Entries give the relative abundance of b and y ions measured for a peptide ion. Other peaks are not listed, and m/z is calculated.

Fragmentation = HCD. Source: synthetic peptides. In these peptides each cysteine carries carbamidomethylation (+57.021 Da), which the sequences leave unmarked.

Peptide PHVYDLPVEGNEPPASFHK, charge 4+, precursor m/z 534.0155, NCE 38
- 147.113 | 130 [y1]
- 235.119 | 999 [b2]
- 249.129 | 30 [b4^2]
- 284.172 | 300 [y2]
- 306.642 | 60 [b5^2]
- 334.187 | 230 [b3]
- 343.685 | 100 [y6^2]
- 363.184 | 20 [b6^2]
- 392.211 | 230 [y7^2]
- 411.711 | 40 [b7^2]
- 431.240 | 100 [y3]
- 497.251 | 190 [b4]
- 518.272 | 170 [y4]
- 589.309 | 160 [y5]
- 612.278 | 749 [b5]
- 656.320 | 50 [y12^2]
- 686.362 | 699 [y6]
- 725.362 | 639 [b6]
- 783.415 | 819 [y7]
- 822.414 | 10 [b7]
- 912.457 | 20 [y8]
- 921.483 | 20 [b8]
- 1083.522 | 60 [y10]
- 1212.564 | 20 [y11]

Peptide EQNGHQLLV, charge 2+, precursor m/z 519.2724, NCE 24
- 118.086 | 507 [y1]
- 231.170 | 656 [y2]
- 258.108 | 164 [b2]
- 344.254 | 30 [y3]
- 347.649 | 75 [b6^2]
- 404.191 | 626 [b7^2]
- 454.751 | 45 [y8^2]
- 460.733 | 820 [b8^2]
- 566.232 | 45 [b5]
- 666.393 | 60 [y6]
- 694.290 | 134 [b6]
- 780.436 | 343 [y7]
- 807.374 | 999 [b7]
- 920.458 | 403 [b8]

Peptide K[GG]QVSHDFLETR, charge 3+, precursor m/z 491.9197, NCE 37
- 175.119 | 200 [y1]
- 259.650 | 20 [y4^2]
- 276.167 | 789 [y2]
- 347.685 | 20 [b5^2]
- 371.204 | 50 [b2]
- 405.209 | 460 [y3]
- 459.227 | 410 [y7^2]
- 470.272 | 30 [b3]
- 502.743 | 280 [y8^2]
- 518.293 | 599 [y4]
- 552.278 | 150 [y9^2]
- 557.304 | 30 [b4]
- 616.307 | 50 [y10^2]
- 665.362 | 919 [y5]
- 780.389 | 999 [y6]
- 809.390 | 30 [b6]
- 917.448 | 200 [y7]
- 1004.480 | 410 [y8]
- 1103.548 | 170 [y9]
- 1231.607 | 50 [y10]

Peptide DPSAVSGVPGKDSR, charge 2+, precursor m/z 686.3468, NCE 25
- 175.119 | 20 [y1]
- 213.087 | 30 [b2]
- 262.151 | 400 [y2]
- 300.119 | 70 [b3]
- 371.156 | 210 [b4]
- 377.178 | 20 [y3]
- 451.738 | 30 [y9^2]
- 470.225 | 290 [b5]
- 501.272 | 70 [y10^2]
- 536.791 | 60 [y11^2]
- 557.257 | 110 [b6]
- 562.294 | 20 [y5]
- 580.307 | 100 [y12^2]
- 614.278 | 80 [b7]
- 628.833 | 999 [y13^2]
- 659.347 | 649 [y6]
- 713.346 | 290 [b8]
- 758.416 | 50 [y7]
- 815.437 | 220 [y8]
- 902.469 | 490 [y9]
- 995.516 | 30 [b11]
- 1001.537 | 200 [y10]
- 1072.575 | 30 [y11]
- 1110.543 | 160 [b12]
- 1159.607 | 30 [y12]

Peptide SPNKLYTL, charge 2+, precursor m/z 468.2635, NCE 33
- 132.102 | 949 [y1]
- 185.092 | 320 [b2]
- 233.150 | 999 [y2]
- 299.135 | 50 [b3]
- 396.213 | 60 [y3]
- 402.716 | 30 [b7^2]
- 424.747 | 749 [y7^2]
- 427.230 | 290 [b4]
- 509.297 | 40 [y4]
- 540.314 | 559 [b5]
- 637.392 | 160 [y5]
- 703.377 | 420 [b6]
- 751.435 | 340 [y6]
- 804.425 | 230 [b7]
- 848.488 | 70 [y7]